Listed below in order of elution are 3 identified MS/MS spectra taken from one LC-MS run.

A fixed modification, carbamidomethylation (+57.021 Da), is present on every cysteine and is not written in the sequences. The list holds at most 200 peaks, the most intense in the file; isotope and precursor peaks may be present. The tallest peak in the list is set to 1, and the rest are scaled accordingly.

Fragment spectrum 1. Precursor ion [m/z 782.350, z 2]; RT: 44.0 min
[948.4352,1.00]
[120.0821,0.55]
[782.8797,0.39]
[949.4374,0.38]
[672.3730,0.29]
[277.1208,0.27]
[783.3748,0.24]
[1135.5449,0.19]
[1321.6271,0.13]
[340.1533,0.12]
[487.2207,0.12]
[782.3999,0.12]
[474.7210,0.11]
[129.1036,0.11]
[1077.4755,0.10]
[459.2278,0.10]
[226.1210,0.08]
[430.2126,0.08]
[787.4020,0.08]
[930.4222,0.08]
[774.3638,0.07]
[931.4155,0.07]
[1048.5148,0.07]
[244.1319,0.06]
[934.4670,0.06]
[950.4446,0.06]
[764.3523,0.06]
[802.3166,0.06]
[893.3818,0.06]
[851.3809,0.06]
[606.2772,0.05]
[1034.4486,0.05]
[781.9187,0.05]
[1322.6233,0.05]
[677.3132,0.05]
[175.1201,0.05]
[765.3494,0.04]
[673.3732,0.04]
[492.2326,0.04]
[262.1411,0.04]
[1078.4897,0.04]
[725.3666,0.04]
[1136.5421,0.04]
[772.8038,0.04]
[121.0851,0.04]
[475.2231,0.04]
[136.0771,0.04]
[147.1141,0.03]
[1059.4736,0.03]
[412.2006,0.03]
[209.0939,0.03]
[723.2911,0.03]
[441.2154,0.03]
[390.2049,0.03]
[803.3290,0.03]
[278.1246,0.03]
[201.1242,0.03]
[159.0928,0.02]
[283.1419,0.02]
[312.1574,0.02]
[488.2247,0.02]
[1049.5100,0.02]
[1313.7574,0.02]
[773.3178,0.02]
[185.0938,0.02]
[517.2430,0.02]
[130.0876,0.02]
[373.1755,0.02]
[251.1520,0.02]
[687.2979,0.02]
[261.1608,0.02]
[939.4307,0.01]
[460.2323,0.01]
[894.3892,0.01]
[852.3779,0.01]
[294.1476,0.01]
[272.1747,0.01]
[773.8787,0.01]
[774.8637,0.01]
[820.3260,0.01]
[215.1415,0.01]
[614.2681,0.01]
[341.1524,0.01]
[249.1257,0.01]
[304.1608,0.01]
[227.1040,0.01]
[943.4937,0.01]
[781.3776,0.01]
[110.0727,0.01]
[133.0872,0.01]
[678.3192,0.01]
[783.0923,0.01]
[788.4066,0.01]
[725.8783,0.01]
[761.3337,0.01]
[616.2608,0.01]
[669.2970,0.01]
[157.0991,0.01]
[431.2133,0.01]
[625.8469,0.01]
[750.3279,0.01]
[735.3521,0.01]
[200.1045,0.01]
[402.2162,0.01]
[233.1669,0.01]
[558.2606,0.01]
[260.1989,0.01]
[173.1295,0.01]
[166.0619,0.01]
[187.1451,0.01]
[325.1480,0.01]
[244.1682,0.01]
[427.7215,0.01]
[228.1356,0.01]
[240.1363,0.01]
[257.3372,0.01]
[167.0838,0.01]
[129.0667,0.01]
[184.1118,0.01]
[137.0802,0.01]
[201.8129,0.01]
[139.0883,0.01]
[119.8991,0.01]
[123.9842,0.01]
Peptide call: (-17.03)-QDLFEPSSANTEDK
Assignment confidence: confident
Close rivals: none close
Cleavages seen: 10 of 13
Residues the ladder does not order: Q1-L3, T11-E12
Peak annotations: F immonium at 120.0821, F immonium M+1 at 121.0851, y1-H2O at 129.1036, y1-NH3 at 130.0876, y1 at 147.1141, int(PS-CO) at 157.0991, int(PS-H2O) at 167.0838, int(PS) at 185.0938, int(EP-H2O) at 209.0939, int(EP) at 227.1040, int(LF-CO) at 233.1669, y2-H2O at 244.1319, int(FE-CO) at 249.1257, int(LF) at 261.1608, y2 at 262.1411, int(FE) at 277.1208, int(FE) M+1 at 278.1246, a3 at 312.1574, b3 at 340.1533, y3-H2O at 373.1755, int(LFE) at 390.2049, a4 at 459.2278, a4 M+1 at 460.2323, y9²⁺ at 474.7210, y9²⁺ M+1 at 475.2231, b4 at 487.2207, b4 M+1 at 488.2247, y4 at 492.2326, y5 at 606.2772, b5 at 616.2608, y6 at 677.3132, y6 M+1 at 678.3192, y7 at 764.3523, y7 M+1 at 765.3494, y8 at 851.3809, y8 M+1 at 852.3779, y9-H2O at 930.4222, y9 at 948.4352, y9 M+1 at 949.4374, y9 M+2 at 950.4446, y10-H2O at 1059.4736, y10 at 1077.4755

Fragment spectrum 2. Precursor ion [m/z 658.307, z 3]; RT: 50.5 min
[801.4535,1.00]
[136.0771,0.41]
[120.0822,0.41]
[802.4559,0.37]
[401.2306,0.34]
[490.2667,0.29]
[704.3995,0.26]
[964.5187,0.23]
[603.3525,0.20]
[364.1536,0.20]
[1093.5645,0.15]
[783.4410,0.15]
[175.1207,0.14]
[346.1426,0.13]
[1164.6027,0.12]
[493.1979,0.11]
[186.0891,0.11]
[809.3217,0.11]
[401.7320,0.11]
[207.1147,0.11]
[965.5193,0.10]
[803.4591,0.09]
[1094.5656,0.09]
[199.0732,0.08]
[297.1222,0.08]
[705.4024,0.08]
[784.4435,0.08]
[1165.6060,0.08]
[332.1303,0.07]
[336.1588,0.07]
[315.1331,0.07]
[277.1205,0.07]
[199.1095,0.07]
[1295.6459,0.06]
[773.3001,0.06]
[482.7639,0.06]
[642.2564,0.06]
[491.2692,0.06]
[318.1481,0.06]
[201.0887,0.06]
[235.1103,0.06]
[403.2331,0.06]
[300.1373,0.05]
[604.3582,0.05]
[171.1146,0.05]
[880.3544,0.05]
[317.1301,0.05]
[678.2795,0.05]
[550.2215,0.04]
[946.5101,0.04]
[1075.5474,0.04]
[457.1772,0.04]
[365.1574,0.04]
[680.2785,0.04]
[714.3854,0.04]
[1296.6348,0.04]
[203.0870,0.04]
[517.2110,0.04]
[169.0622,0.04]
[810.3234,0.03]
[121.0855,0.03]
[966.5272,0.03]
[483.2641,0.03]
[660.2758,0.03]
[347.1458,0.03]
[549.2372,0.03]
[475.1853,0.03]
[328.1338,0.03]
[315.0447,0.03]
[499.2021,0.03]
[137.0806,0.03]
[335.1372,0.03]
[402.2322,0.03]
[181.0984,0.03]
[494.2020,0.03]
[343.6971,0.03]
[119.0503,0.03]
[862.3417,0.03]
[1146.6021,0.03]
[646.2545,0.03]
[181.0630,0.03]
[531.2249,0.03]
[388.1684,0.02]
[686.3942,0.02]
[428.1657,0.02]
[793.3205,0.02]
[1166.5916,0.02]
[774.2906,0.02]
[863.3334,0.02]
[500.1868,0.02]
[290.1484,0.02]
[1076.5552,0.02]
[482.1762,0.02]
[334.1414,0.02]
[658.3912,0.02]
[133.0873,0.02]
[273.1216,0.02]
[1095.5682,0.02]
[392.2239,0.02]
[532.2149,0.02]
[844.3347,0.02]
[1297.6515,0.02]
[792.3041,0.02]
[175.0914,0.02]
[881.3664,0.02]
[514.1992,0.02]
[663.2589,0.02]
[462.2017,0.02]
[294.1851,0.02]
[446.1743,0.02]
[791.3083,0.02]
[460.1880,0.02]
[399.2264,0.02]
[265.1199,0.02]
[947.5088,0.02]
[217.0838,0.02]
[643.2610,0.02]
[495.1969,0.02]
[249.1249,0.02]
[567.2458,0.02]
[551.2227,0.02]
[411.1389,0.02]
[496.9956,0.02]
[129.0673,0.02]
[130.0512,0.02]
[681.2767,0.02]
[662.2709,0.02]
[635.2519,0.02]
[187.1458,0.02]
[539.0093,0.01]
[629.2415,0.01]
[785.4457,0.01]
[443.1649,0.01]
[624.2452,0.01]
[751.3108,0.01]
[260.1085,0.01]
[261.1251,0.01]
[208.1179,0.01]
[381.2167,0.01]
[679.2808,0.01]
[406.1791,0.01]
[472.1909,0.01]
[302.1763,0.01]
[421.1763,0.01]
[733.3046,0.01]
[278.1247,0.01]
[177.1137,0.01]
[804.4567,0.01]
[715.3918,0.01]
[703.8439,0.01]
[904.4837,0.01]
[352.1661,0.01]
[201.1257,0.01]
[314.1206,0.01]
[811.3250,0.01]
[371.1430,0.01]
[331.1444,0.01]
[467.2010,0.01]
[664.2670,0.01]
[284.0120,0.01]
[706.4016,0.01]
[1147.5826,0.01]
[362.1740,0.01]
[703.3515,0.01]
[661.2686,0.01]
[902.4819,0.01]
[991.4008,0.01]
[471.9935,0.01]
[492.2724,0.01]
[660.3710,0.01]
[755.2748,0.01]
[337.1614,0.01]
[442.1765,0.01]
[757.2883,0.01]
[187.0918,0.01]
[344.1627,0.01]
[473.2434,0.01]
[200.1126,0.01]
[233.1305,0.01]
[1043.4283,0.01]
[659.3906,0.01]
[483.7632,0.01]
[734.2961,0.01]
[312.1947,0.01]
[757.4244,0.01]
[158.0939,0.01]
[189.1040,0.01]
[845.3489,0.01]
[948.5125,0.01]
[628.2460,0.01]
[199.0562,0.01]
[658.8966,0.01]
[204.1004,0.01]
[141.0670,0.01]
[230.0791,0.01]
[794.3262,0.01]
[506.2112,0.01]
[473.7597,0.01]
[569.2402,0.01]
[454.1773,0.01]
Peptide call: (+42.01)-SSFEGQMAEYPTISIDR
Assignment confidence: confident
Close rivals: none close
Cleavages seen: 16 of 16
Residues the ladder does not order: none
Peak annotations: F immonium at 120.0822, F immonium M+1 at 121.0855, b1 at 130.0512, Y immonium at 136.0771, Y immonium M+1 at 137.0806, y1-NH3 at 158.0939, int(PT-CO) at 171.1146, int(MA-CO) at 175.0914, y1 at 175.1207, int(PT-H2O) at 181.0984, int(GQ) at 186.0891, int(GQ) M+1 at 187.0918, b2-H2O at 199.0732, int(PT) at 199.1095, int(PT) M+1 at 200.1126, int(AE) at 201.0887, int(IS) at 201.1257, int(MA) at 203.0870, int(SF-CO) at 207.1147, int(SF-CO) M+1 at 208.1179, b2 at 217.0838, int(YP-CO) at 233.1305, int(SF) at 235.1103, int(FE-CO) at 249.1249, int(QM) at 260.1085, int(YP) at 261.1251, y2-NH3 at 273.1216, int(FE) at 277.1205, int(FE) M+1 at 278.1247, y2 at 290.1484, int(PTI-H2O) at 294.1851, int(EGQ-H2O) at 297.1222, y5²⁺ at 302.1763, int(PTI) at 312.1947, int(MAE-H2O) at 314.1206, int(EGQ) at 315.1331, int(GQM) at 317.1301, int(QMA) at 331.1444, int(MAE) at 332.1303, int(FEG) at 334.1414, a3 at 336.1588, a3 M+1 at 337.1614, y6-H2O²⁺ at 343.6971, int(YPT-H2O) at 344.1627, b3-H2O at 346.1426, b3-H2O M+1 at 347.1458, int(YPT) at 362.1740, b3 at 364.1536, b3 M+1 at 365.1574, int(GQMA) at 388.1684, y7-H2O²⁺ at 392.2239, int(PTIS) at 399.2264, y7²⁺ at 401.2306, y7²⁺ M+1 at 401.7320, y7²⁺ M+2 at 402.2322, y3 at 403.2331, int(SFEG) at 421.1763, int(EGQM) at 446.1743, int(QMAE) at 460.1880, int(FEGQ) at 462.2017, y4-NH3 at 473.2434, y8-H2O²⁺ at 473.7597, b4-H2O at 475.1853, y8²⁺ at 482.7639, y8²⁺ M+1 at 483.2641, y8²⁺ M+2 at 483.7632, y4 at 490.2667, y4 M+1 at 491.2692, y4 M+2 at 492.2724, b4 at 493.1979, b4 M+1 at 494.2020, int(MAEY) at 495.1969, b5 at 550.2215, b5 M+1 at 551.2227, y5 at 603.3525, y5 M+1 at 604.3582, b6 at 678.2795, b6 M+1 at 679.2808, y6-H2O at 686.3942, y12-H2O²⁺ at 703.3515, y12-NH3²⁺ at 703.8439, y6 at 704.3995, y6 M+1 at 705.4024, y6 M+2 at 706.4016, y7-H2O at 783.4410, y7-H2O M+1 at 784.4435, y7-H2O M+2 at 785.4457, b7-H2O at 791.3083, y7 at 801.4535, y7 M+1 at 802.4559, y7 M+2 at 803.4591, y7 M+3 at 804.4567, b7 at 809.3217, b7 M+1 at 810.3234, b7 M+2 at 811.3250, b8-H2O at 862.3417, b8-NH3 at 863.3334, b8 at 880.3544, y8-H2O at 946.5101, y8-H2O M+1 at 947.5088, y8-H2O M+2 at 948.5125, y8 at 964.5187, y8 M+1 at 965.5193, y8 M+2 at 966.5272, b9-H2O at 991.4008, y9-H2O at 1075.5474, y9-H2O M+1 at 1076.5552, y9 at 1093.5645, y9 M+1 at 1094.5656, y9 M+2 at 1095.5682, y10-NH3 at 1147.5826, y10 at 1164.6027, y10 M+1 at 1165.6060, y11 at 1295.6459

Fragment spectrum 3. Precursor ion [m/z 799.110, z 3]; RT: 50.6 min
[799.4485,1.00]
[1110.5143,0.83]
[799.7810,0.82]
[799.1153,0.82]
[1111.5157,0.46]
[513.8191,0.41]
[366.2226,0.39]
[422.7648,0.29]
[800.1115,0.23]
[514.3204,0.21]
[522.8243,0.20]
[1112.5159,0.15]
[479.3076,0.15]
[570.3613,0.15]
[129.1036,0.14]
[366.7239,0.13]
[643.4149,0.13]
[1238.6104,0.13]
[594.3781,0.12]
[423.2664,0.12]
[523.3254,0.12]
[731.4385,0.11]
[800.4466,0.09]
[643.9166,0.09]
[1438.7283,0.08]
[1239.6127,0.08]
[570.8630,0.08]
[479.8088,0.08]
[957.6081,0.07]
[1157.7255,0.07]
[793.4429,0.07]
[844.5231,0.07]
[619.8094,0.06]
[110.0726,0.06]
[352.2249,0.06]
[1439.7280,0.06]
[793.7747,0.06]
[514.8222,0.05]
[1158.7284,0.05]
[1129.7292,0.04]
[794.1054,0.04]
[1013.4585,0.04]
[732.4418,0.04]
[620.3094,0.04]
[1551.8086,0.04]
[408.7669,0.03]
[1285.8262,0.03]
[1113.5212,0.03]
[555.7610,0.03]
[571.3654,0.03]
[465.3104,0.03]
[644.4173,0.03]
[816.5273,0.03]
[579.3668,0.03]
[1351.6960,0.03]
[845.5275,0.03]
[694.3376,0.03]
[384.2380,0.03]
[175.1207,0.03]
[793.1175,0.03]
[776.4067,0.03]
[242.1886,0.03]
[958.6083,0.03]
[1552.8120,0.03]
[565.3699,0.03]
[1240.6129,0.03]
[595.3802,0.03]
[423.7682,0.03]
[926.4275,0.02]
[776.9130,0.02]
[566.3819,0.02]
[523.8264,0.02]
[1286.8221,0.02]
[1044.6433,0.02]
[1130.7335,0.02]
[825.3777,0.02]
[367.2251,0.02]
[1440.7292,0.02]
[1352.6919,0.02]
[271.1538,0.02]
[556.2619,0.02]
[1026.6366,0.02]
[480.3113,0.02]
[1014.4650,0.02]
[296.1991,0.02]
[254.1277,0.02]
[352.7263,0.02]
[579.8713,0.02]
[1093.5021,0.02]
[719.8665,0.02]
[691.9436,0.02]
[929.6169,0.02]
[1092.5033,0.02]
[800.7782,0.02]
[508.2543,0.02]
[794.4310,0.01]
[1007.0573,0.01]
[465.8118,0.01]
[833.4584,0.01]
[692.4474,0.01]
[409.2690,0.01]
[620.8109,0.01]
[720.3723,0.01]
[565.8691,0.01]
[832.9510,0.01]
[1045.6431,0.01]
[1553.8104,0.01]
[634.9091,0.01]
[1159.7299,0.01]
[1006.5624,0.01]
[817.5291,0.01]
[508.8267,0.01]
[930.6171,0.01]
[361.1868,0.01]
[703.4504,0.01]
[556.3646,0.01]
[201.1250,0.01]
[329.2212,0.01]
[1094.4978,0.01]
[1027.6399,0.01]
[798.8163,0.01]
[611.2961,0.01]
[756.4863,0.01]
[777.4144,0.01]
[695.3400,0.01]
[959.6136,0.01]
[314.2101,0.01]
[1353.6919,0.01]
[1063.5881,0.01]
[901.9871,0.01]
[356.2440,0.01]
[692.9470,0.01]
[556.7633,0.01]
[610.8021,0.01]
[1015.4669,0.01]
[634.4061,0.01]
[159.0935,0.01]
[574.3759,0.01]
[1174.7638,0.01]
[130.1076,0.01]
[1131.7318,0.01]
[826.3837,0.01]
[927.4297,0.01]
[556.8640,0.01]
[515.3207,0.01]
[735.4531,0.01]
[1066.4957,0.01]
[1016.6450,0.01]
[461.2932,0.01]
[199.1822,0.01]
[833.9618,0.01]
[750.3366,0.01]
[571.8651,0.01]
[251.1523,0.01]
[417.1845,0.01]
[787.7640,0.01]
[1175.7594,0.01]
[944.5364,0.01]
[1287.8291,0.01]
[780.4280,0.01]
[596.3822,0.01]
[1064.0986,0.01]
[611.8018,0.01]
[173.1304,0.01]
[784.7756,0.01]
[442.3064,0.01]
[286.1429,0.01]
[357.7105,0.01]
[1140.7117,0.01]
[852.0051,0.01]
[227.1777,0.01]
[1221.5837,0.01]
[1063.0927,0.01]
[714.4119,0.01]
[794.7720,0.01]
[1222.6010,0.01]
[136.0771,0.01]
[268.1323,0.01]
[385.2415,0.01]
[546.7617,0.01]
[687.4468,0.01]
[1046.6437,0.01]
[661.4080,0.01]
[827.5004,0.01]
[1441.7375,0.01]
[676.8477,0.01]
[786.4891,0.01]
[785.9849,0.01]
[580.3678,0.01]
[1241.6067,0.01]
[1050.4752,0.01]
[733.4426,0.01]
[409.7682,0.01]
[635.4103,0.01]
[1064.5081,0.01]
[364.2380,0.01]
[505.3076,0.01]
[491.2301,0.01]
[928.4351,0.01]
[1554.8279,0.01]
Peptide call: NRIPLHIISIKPSTMWFGER
Assignment confidence: confident
Close rivals: none close
Cleavages seen: 16 of 19
Residues the ladder does not order: N1-R2, P4-L5, G18-E19
Peak annotations: H immonium at 110.0726, W immonium at 159.0935, int(IS-CO) at 173.1304, y1 at 175.1207, int(II-CO) at 199.1822, int(IS) at 201.1250, int(II) at 227.1777, int(IK) at 242.1886, int(LH) at 251.1523, b2-NH3 at 254.1277, int(PST-H2O) at 268.1323, b2 at 271.1538, int(PST) at 286.1429, int(IIS-H2O) at 296.1991, int(IIS) at 314.2101, int(SIK) at 329.2212, a3 at 356.2440, b6-NH3²⁺ at 357.7105, y3 at 361.1868, int(LHI) at 364.2380, b6²⁺ at 366.2226, b6²⁺ M+1 at 366.7239, b6²⁺ M+2 at 367.2251, b3 at 384.2380, b3 M+1 at 385.2415, int(PSTM) at 417.1845, b7²⁺ at 422.7648, b7²⁺ M+1 at 423.2664, b7²⁺ M+2 at 423.7682, int(ISIK) at 442.3064, int(IPLH) at 461.2932, b8²⁺ at 479.3076, b8²⁺ M+1 at 479.8088, b8²⁺ M+2 at 480.3113, y4-NH3 at 491.2301, y4 at 508.2543, b9-H2O²⁺ at 513.8191, b9-H2O²⁺ M+1 at 514.3204, b9-H2O²⁺ M+2 at 514.8222, b9-H2O²⁺ M+3 at 515.3207, b9²⁺ at 522.8243, b9²⁺ M+1 at 523.3254, b9²⁺ M+2 at 523.8264, y9²⁺ at 555.7610, y9²⁺ M+1 at 556.2619, y9²⁺ M+2 at 556.7633, a5 at 566.3819, b10-H2O²⁺ at 570.3613, b10-H2O²⁺ M+1 at 570.8630, b10-H2O²⁺ M+2 at 571.3654, b10-H2O²⁺ M+3 at 571.8651, int(PLHII) at 574.3759, b10²⁺ at 579.3668, b10²⁺ M+1 at 579.8713, b10²⁺ M+2 at 580.3678, b5 at 594.3781, b5 M+1 at 595.3802, b5 M+2 at 596.3822, y10-H2O²⁺ at 610.8021, y10-NH3²⁺ at 611.2961, y10-NH3²⁺ M+1 at 611.8018, y10²⁺ at 619.8094, y10²⁺ M+1 at 620.3094, y10²⁺ M+2 at 620.8109, b11-H2O²⁺ at 634.4061, b11²⁺ at 643.4149, b11²⁺ M+1 at 643.9166, b11²⁺ M+2 at 644.4173, int(PLHIIS) at 661.4080, b12²⁺ at 691.9436, b12²⁺ M+1 at 692.4474, b12²⁺ M+2 at 692.9470, y5 at 694.3376, y5 M+1 at 695.3400, b6-NH3 at 714.4119, y12²⁺ at 719.8665, y12²⁺ M+1 at 720.3723, b6 at 731.4385, b6 M+1 at 732.4418, b6 M+2 at 733.4426, b13²⁺ at 735.4531, int(PSTMWF) at 750.3366, y13²⁺ at 776.4067, y13²⁺ M+1 at 776.9130, y13²⁺ M+2 at 777.4144, b14²⁺ at 785.9849, b14²⁺ M+1 at 786.4891, p-H2O³⁺ at 793.1175, p-NH3³⁺ at 793.4429, p-NH3³⁺ M+1 at 793.7747, p-NH3³⁺ M+2 at 794.1054, p³⁺ at 799.1153, p³⁺ M+1 at 799.4485, p³⁺ M+2 at 799.7810, p³⁺ M+3 at 800.1115, a7 at 816.5273, a7 M+1 at 817.5291, y6 at 825.3777, y6 M+1 at 826.3837, b7-NH3 at 827.5004, y14²⁺ at 832.9510, y14²⁺ M+1 at 833.4584, y14²⁺ M+2 at 833.9618, b7 at 844.5231, b7 M+1 at 845.5275, y7 at 926.4275, y7 M+1 at 927.4297, y7 M+2 at 928.4351, a8 at 929.6169, a8 M+1 at 930.6171, b16²⁺ at 944.5364, b8 at 957.6081, b8 M+1 at 958.6083, b8 M+2 at 959.6136, y8 at 1013.4585, y8 M+1 at 1014.4650, y8 M+2 at 1015.4669, a9 at 1016.6450, b9-H2O at 1026.6366, b9-H2O M+1 at 1027.6399, b9 at 1044.6433, b9 M+1 at 1045.6431, b9 M+2 at 1046.6437, y18²⁺ at 1063.0927, y18²⁺ M+1 at 1063.5881, y18²⁺ M+2 at 1064.0986, y9-H2O at 1092.5033, y9-H2O M+1 at 1093.5021, y9-H2O M+2 at 1094.4978, y9 at 1110.5143, y9 M+1 at 1111.5157, y9 M+2 at 1112.5159, y9 M+3 at 1113.5212, a10 at 1129.7292, a10 M+1 at 1130.7335, a10 M+2 at 1131.7318, b10 at 1157.7255, b10 M+1 at 1158.7284, b10 M+2 at 1159.7299, y10-NH3 at 1221.5837, y10 at 1238.6104, y10 M+1 at 1239.6127, y10 M+2 at 1240.6129, y10 M+3 at 1241.6067, b11 at 1285.8262, b11 M+1 at 1286.8221, b11 M+2 at 1287.8291, y11 at 1351.6960, y11 M+1 at 1352.6919, y11 M+2 at 1353.6919, y12 at 1438.7283, y12 M+1 at 1439.7280, y12 M+2 at 1440.7292, y12 M+3 at 1441.7375, y13 at 1551.8086, y13 M+1 at 1552.8120, y13 M+2 at 1553.8104

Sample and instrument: Organism of origin: Homo sapiens. Protease used: trypsin. Dissociation method: HCD.